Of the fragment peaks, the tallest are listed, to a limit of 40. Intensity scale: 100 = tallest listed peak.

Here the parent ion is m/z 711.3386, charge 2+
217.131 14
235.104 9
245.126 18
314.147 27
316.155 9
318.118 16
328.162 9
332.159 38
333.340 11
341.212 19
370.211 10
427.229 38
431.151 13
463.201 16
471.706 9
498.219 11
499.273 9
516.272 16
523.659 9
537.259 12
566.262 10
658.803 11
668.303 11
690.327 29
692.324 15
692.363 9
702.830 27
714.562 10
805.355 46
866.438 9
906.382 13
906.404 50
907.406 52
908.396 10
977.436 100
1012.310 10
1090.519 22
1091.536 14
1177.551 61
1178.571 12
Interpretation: ISPDYRNMIGQGA - 0.90
PTMs: none; Monoisotopic mass: 1420.6769 Da; Matched intensity: 30%; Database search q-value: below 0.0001; Stretches of unproven order: I1-R6, N7-M8, G10-A13
Assignments: [(314.147, "y4-18"), (332.159, "y4"), (537.259, "b9-17(2+)"), (690.327, "y7"), (702.830, "prec-17(2+)"), (977.436, "b8"), (1090.519, "b9")]

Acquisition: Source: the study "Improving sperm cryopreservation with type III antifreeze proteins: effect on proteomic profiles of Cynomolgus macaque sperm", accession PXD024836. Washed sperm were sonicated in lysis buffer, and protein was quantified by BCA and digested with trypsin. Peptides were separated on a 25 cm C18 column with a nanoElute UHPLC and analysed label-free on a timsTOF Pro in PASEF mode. Conditions of this sample: organism: Macaca fascicularis; material: sperm. The protein sample was treated with trypsin for digestion. Analysis was carried out on timsTOF Pro.